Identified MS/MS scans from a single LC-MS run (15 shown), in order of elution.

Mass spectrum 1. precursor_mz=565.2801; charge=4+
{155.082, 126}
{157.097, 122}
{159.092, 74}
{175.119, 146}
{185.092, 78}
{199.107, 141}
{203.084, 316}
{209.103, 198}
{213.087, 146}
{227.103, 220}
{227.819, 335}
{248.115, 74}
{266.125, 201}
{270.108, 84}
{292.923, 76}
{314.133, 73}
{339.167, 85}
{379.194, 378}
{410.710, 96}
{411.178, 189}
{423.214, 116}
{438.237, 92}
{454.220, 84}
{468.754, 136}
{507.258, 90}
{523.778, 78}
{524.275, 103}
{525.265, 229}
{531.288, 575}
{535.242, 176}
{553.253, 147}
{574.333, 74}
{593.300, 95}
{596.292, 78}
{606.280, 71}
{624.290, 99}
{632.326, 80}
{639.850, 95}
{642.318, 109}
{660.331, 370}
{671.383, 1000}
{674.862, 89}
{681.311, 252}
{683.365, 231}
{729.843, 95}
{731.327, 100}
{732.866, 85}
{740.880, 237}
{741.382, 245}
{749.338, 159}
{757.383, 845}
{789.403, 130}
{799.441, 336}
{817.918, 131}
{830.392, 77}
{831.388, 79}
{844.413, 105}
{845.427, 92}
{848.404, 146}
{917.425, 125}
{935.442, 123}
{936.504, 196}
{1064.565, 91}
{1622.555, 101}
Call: AHGWTAGPDSTLQHQPSQAIR [firm]
Calculated mass: 2257.0988 Da
Bonds covered: 14 of 20
Marked peaks: 155.082 int. GP | 157.097 int. PS-CO | 159.092 imm. W | 175.119 y1 | 185.092 int. PS | 209.103 b2 | 213.087 int. PD | 248.115 b3-H2O | 266.125 b3 | 270.108 int. GPD | 468.754 y8++ | 523.778 y9-H2O++ | 524.275 y9-NH3++ | 535.242 b5-H2O | 553.253 b5 | 574.333 y5 | 596.292 a6 | 606.280 b6-H2O | 624.290 b6 | 639.850 y11++ | 671.383 y6 | 681.311 b7 | 683.365 y12++ | 740.880 y13++ | 741.382 y13++ isotope | 789.403 y14++ | 799.441 y7 | 817.918 y15++ | 936.504 y8 | 1064.565 y9

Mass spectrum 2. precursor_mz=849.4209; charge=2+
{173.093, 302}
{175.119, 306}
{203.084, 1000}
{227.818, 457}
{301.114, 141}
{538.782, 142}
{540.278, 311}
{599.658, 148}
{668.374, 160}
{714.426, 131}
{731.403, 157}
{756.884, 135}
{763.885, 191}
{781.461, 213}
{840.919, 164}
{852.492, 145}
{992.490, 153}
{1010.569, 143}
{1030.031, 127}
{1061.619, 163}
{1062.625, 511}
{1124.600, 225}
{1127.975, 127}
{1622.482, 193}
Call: TATDNADDLIKTYTR [good]
Calculated mass: 1696.8268 Da
Bonds covered: 6 of 14
Marked peaks: 173.093 b2 | 175.119 y1 | 301.114 int. DNA | 540.278 y4 | 668.374 y5 | 781.461 y6 | 1124.600 y9

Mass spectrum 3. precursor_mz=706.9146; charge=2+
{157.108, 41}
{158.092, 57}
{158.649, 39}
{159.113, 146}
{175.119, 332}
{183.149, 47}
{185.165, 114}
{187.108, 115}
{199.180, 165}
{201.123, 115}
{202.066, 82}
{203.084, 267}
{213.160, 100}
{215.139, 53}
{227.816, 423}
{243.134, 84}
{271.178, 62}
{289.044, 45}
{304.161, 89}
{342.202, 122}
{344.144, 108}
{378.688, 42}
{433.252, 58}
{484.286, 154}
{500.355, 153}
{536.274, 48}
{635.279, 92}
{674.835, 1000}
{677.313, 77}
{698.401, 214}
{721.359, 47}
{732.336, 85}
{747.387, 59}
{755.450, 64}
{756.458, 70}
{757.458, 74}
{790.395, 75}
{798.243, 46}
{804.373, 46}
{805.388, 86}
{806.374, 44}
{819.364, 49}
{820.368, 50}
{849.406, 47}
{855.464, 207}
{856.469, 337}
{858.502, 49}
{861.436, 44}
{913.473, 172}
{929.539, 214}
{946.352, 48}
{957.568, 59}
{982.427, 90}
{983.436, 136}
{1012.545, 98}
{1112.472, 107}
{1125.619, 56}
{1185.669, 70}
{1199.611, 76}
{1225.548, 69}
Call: RLVDVSQDVIIR [good]
Calculated mass: 1411.8147 Da
Bonds covered: 5 of 11
Marked peaks: 157.108 y1-H2O | 158.092 y1-NH3 | 175.119 y1 | 271.178 y2-NH3 | 484.286 b4 | 500.355 y4 | 698.401 parent-NH3++ | 913.473 b8 | 929.539 y8 | 1012.545 b9 | 1125.619 b10

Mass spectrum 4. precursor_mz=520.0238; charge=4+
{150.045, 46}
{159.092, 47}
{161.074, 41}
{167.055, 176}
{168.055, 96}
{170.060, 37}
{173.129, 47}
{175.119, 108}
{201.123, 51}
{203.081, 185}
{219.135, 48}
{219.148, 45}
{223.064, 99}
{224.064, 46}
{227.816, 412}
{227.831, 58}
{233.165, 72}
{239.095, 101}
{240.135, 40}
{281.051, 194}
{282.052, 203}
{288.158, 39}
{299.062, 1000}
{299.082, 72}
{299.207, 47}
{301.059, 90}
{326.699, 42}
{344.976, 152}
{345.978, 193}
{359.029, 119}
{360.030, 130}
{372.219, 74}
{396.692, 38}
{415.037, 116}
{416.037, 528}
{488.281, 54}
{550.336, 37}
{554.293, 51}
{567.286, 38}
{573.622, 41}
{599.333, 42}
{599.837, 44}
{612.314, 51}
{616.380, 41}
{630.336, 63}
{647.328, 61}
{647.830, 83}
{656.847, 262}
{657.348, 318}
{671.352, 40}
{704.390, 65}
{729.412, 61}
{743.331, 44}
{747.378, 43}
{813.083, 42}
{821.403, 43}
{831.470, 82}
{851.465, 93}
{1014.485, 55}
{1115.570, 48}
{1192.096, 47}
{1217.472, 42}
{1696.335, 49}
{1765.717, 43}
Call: LFVHSSIADEFSQKLAER [good]
Calculated mass: 2076.0640 Da
Bonds covered: 8 of 17
Marked peaks: 175.119 y1 | 233.165 a2 | 488.281 y4 | 554.293 y9++ | 616.380 y5 | 647.328 y11++ | 647.830 y11++ isotope | 671.352 b6 | 747.378 y13++ | 831.470 y7

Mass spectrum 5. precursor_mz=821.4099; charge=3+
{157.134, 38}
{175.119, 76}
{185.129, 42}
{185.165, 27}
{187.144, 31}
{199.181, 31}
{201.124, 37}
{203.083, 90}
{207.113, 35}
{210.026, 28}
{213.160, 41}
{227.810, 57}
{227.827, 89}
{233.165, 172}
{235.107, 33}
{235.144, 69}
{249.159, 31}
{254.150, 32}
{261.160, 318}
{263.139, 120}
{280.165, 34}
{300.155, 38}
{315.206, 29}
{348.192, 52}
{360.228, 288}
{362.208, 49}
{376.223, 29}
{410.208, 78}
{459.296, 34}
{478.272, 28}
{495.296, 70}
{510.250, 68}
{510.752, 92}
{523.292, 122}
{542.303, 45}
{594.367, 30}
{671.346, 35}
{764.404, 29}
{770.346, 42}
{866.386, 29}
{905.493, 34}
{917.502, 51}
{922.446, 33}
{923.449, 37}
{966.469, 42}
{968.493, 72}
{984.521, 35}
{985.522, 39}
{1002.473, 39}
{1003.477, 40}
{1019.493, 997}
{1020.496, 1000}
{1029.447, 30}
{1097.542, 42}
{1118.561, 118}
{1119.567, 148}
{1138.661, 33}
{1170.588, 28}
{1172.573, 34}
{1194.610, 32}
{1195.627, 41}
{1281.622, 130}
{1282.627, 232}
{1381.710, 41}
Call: THLMDATPVTLGQEFGGYAAQVR [good]
Calculated mass: 2461.2060 Da
Bonds covered: 7 of 22
Marked peaks: 175.119 y1 | 764.404 y7 | 770.346 b7 | 966.469 b9 | 968.493 y9 | 1097.542 y10 | 1172.573 y22-NH3++ | 1282.627 y12

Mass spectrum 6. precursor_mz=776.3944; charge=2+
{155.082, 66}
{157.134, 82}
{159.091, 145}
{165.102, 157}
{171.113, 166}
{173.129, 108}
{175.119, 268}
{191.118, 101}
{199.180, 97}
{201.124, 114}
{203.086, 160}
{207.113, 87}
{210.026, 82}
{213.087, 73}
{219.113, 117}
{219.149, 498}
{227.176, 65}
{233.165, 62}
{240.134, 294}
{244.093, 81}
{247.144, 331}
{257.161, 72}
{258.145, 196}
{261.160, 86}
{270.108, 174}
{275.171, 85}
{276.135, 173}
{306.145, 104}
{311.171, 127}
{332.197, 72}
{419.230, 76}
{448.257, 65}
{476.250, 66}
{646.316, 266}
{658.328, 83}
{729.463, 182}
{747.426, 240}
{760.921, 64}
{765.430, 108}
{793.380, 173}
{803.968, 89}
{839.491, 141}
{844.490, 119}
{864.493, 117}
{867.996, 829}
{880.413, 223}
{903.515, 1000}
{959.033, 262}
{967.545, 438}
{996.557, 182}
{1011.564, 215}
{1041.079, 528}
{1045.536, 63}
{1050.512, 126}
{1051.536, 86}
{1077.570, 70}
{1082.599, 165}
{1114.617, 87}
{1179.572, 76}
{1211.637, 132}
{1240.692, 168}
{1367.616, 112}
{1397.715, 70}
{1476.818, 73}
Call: GPDAEAFVNYVITR [good]
Calculated mass: 1550.7729 Da
Bonds covered: 8 of 13
Marked peaks: 155.082 b2 | 175.119 y1 | 270.108 b3 | 765.430 y6 | 864.493 y7 | 1011.564 y8 | 1082.599 y9 | 1211.637 y10 | 1397.715 y12

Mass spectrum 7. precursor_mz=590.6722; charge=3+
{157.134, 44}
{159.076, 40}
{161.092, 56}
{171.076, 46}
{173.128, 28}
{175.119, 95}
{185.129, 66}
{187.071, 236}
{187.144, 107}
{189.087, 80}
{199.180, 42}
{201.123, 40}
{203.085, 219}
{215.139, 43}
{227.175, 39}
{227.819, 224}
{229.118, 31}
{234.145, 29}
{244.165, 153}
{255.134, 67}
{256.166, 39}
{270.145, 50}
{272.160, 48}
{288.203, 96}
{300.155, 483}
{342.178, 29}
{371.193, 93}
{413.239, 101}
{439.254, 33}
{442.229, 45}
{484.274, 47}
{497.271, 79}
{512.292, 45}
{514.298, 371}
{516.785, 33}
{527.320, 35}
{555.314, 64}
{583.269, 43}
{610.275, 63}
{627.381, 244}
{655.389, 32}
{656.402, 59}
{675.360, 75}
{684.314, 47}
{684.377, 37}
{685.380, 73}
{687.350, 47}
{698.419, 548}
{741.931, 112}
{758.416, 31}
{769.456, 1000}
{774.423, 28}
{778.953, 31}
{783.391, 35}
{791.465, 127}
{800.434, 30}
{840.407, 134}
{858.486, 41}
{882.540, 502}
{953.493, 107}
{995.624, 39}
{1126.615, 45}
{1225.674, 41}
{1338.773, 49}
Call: STVLDRISELGLELPK [good]
Calculated mass: 1768.9935 Da
Bonds covered: 4 of 15
Marked peaks: 161.092 a2 | 171.076 b2-H2O | 189.087 b2 | 244.165 y2 | 270.145 b3-H2O | 484.274 y9-H2O++ | 656.402 y6 | 741.931 y13++ | 791.465 y14++

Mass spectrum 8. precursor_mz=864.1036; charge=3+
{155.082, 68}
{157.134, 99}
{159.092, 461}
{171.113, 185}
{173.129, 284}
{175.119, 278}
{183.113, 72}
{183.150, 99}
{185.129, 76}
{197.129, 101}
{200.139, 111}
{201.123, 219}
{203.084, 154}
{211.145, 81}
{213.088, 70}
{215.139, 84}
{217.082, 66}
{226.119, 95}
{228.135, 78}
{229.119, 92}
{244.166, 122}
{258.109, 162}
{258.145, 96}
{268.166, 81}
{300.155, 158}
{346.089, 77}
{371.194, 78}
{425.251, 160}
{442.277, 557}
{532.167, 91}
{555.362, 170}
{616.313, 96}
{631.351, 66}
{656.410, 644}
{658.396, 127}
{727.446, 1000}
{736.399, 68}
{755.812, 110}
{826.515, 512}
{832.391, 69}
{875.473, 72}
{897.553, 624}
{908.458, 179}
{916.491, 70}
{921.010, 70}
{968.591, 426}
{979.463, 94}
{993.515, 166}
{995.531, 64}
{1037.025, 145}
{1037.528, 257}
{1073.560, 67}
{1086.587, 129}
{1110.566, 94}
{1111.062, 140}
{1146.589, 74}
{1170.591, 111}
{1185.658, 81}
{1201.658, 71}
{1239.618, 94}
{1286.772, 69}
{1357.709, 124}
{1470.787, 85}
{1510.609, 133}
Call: IGEAFSGISEELGDVGLAVQRAEDK [good]
Calculated mass: 2589.2922 Da
Bonds covered: 11 of 24
Marked peaks: 171.113 b2 | 300.155 b3 | 371.194 b4 | 908.458 y17++ | 916.491 y8 | 993.515 y19++ | 1037.025 y20++ | 1037.528 y20++ isotope | 1086.587 y10 | 1110.566 y21++ | 1111.062 y21++ isotope | 1185.658 y11 | 1357.709 y13 | 1470.787 y14
Probable second peptide in the scan: INKMESEFWDDDLAAVATLPGLR (3+), giving 175.119 y1 | 228.135 b2 | 442.277 y4 | 555.362 y5 | 616.313 b5 | 656.410 y6 | 727.446 y7 | 826.515 y8 | 832.391 b7 | 897.553 y9 | 968.591 y10 | 1510.609 b12

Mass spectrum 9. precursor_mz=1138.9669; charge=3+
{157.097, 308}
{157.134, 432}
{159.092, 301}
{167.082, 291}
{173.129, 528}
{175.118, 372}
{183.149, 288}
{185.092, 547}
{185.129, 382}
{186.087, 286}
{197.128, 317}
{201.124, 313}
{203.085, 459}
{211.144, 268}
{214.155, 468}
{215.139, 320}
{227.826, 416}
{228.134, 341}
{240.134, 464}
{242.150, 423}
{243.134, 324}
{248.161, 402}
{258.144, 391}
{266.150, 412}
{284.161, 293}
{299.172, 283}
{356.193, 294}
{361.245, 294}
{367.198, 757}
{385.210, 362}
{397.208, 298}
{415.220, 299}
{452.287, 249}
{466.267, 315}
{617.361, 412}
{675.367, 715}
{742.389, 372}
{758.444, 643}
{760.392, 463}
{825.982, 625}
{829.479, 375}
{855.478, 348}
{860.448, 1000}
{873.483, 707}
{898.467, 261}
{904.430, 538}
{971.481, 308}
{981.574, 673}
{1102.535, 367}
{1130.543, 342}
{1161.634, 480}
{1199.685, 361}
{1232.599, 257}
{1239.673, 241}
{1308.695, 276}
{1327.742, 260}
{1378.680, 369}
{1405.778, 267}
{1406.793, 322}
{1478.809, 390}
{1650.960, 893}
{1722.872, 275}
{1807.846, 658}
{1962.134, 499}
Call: AIETLQNQLAEELPTLPLLQGNQIAVAGKDVK [good]
Calculated mass: 3413.8770 Da
Bonds covered: 8 of 31
Marked peaks: 157.134 a2 | 185.129 b2 | 228.134 int. VAG | 242.150 int. AVA | 299.172 int. LQG | 356.193 int. LQN | 397.208 b4-H2O | 415.220 b4 | 452.287 int. PLLQ | 617.361 y6 | 825.982 y16++ | 898.467 b8 | 981.574 y19++ | 1199.685 y12 | 1327.742 y13 | 1650.960 y16 | 1962.134 y19

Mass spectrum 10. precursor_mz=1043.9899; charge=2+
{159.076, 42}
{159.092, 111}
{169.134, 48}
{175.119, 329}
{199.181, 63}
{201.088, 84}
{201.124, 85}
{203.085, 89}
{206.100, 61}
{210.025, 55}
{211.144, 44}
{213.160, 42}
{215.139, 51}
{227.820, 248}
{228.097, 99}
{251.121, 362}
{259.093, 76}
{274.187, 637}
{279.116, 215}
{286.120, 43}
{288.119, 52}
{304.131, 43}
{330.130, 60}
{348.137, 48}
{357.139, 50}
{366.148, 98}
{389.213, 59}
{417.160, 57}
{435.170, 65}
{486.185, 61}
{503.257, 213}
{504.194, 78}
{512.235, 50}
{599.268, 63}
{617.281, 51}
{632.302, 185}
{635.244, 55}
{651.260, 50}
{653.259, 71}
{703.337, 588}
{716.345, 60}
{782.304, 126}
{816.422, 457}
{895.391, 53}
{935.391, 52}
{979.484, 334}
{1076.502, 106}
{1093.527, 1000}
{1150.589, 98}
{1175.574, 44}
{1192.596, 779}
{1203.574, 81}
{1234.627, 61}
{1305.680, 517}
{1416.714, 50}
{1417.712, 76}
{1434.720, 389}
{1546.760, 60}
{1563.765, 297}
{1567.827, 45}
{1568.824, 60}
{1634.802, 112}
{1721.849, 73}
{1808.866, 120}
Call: MFSSAEELVNYIAENDVR [firm]
Calculated mass: 2085.9677 Da
Bonds covered: 16 of 17
Marked peaks: 159.076 int. SA | 175.119 y1 | 201.088 int. AE | 213.160 int. LV | 251.121 a2 | 259.093 int. EE | 274.187 y2 | 279.116 b2 | 288.119 int. SAE | 330.130 int. AEE | 348.137 b3-H2O | 366.148 b3 | 389.213 y3 | 417.160 int. SAEE | 435.170 b4-H2O | 503.257 y4 | 632.302 y5 | 635.244 b6-H2O | 653.259 b6 | 703.337 y6 | 782.304 b7 | 816.422 y7 | 895.391 b8 | 979.484 y8 | 1076.502 y9-NH3 | 1093.527 y9 | 1175.574 y10-NH3 | 1192.596 y10 | 1305.680 y11 | 1416.714 y12-H2O | 1417.712 y12-H2O isotope | 1434.720 y12 | 1563.765 y13 | 1634.802 y14 | 1721.849 y15 | 1808.866 y16

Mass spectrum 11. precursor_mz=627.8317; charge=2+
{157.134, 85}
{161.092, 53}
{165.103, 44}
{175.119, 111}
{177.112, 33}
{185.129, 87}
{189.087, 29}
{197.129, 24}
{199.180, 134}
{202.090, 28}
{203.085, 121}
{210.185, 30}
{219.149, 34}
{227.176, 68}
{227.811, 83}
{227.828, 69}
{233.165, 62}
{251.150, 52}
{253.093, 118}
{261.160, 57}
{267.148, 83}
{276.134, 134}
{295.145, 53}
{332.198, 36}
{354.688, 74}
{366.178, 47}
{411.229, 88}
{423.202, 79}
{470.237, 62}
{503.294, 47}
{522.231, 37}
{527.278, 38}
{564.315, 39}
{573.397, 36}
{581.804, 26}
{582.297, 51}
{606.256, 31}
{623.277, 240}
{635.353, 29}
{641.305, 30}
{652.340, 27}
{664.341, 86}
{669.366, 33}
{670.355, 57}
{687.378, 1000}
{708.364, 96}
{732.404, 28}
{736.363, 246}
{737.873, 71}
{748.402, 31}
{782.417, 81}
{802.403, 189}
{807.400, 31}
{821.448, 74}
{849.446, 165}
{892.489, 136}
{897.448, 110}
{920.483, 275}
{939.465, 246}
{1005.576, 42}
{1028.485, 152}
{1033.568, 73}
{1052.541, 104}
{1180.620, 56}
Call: LLMDFAFLER [good]
Calculated mass: 1253.6478 Da
Bonds covered: 6 of 9
Marked peaks: 175.119 y1 | 199.180 a2 | 227.176 b2 | 564.315 y4 | 635.353 y5 | 782.417 y6 | 897.448 y7 | 1028.485 y8

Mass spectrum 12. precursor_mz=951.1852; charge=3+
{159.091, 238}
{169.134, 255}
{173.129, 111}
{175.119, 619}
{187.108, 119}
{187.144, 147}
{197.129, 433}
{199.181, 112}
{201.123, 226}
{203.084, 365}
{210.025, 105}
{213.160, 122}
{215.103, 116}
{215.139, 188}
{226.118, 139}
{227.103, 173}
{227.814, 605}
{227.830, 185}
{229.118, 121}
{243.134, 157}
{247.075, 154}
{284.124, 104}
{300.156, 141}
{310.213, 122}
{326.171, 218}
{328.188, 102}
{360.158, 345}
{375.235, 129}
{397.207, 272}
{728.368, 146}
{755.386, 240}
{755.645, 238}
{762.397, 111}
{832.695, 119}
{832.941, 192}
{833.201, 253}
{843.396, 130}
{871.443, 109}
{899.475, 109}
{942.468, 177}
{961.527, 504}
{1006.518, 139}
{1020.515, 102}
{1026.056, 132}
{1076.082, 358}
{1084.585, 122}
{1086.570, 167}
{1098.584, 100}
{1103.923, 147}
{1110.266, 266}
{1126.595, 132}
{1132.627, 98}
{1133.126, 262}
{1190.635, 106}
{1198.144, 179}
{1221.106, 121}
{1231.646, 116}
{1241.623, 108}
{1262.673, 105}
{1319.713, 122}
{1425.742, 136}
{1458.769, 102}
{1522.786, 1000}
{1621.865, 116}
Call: LTLEMITQPWARPITGLETPLDLSR [good]
Calculated mass: 2850.5314 Da
Bonds covered: 9 of 24
Marked peaks: 159.091 imm. W | 175.119 y1 | 187.144 a2 | 197.129 b2-H2O | 215.139 b2 | 300.156 int. GLE | 310.213 b3-H2O | 326.171 int. PLD | 375.235 y3 | 961.527 b17++ | 1026.056 b18++ | 1076.082 y19++ | 1132.627 y20++ | 1198.144 y21++ | 1262.673 y22++

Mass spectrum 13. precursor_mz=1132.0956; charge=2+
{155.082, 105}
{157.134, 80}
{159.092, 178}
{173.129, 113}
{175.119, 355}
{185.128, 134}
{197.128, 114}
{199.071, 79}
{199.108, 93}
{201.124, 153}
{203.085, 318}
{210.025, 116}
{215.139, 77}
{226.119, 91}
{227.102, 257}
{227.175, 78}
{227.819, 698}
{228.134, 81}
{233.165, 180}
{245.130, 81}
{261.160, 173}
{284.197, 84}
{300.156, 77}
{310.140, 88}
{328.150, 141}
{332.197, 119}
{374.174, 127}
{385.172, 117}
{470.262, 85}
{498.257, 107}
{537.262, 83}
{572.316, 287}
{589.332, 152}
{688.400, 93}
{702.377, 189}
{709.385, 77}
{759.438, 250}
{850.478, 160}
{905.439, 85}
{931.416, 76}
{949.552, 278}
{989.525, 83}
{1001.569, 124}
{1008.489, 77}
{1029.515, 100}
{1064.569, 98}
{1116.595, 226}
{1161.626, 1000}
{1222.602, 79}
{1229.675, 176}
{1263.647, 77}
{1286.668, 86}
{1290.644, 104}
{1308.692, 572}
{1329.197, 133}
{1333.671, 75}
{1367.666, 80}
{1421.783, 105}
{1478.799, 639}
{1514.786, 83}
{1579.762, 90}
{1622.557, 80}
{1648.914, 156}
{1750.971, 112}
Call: VGMPETGIGLFPDVGGTYLLAR [good]
Calculated mass: 2262.1718 Da
Bonds covered: 9 of 21
Marked peaks: 175.119 y1 | 228.134 int. GIG | 284.197 int. IGL | 310.140 int. PET-H2O | 328.150 int. PET | 385.172 int. PETG | 498.257 int. PETGI | 572.316 y11-H2O++ | 850.478 y8 | 949.552 y9 | 1064.569 y10 | 1161.626 y11 | 1308.692 y12 | 1421.783 y13 | 1478.799 y14 | 1648.914 y16

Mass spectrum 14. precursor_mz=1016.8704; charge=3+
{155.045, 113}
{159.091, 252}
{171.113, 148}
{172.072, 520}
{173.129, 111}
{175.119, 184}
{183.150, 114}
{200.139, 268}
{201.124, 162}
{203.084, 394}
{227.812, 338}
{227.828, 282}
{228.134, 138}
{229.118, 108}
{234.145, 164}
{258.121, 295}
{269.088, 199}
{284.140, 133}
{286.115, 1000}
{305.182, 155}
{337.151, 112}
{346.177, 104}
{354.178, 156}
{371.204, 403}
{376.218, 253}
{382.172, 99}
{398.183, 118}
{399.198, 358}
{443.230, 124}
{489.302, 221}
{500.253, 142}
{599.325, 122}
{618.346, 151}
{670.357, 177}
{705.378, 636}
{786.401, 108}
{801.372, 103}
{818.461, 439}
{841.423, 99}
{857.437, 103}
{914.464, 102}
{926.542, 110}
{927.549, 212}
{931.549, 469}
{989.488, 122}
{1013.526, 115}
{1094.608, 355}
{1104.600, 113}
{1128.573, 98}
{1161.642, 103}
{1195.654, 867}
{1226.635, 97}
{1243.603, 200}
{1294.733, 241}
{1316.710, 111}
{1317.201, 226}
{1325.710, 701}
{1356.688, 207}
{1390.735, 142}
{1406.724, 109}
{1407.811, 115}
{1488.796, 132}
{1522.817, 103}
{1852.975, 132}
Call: GNNLPTMLGVAKDNTDLVTYLLSELAASK [firm]
Calculated mass: 3047.5849 Da
Bonds covered: 16 of 28
Marked peaks: 155.045 b2-NH3 | 171.113 int. LG | 172.072 b2 | 173.129 int. VT-CO | 200.139 int. AK | 201.124 int. VT | 228.134 int. NL | 229.118 int. DL | 234.145 y2 | 258.121 a3 | 269.088 b3-NH3 | 286.115 b3 | 305.182 y3 | 346.177 int. TML | 371.204 a4 | 376.218 y4 | 382.172 b4-NH3 | 399.198 b4 | 443.230 int. LPTM | 489.302 y5 | 500.253 int. PTMLG | 599.325 int. PTMLGV | 618.346 y6 | 705.378 y7 | 818.461 y8 | 841.423 b8 | 931.549 y9 | 1094.608 y10 | 1104.600 y21++ | 1195.654 y11 | 1294.733 y12 | 1316.710 y25-H2O++ | 1317.201 y25-NH3++ | 1325.710 y25++ | 1407.811 y13

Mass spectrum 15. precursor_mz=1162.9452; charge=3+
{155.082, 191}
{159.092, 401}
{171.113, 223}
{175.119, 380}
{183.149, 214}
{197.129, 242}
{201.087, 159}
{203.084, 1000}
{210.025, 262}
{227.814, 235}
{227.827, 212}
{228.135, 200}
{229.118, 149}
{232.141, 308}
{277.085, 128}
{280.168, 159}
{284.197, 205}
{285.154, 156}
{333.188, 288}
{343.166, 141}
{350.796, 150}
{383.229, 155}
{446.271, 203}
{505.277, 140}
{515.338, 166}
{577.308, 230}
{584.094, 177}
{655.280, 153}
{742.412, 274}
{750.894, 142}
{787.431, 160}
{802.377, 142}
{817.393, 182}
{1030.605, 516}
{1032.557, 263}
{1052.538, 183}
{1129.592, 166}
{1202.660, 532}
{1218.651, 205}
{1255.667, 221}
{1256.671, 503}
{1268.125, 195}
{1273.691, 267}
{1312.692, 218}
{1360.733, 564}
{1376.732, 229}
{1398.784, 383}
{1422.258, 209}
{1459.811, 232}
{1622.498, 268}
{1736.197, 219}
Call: EM(+15.99)LPVVDKPAIQYVVEEAVSAGLQDVLMITGR [good]
Calculated mass: 3485.8150 Da
Bonds covered: 12 of 31
Marked peaks: 175.119 y1 | 232.141 y2 | 277.085 b2 | 333.188 y3 | 446.271 y4 | 577.308 y5 | 750.894 b13++ | 1032.557 y9 | 1202.660 y11 | 1255.667 y12-H2O | 1256.671 y12-NH3 | 1273.691 y12 | 1360.733 y13 | 1459.811 y14

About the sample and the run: Digestion of the proteins employed trypsin. Spectrometer: Orbitrap Exploris 240.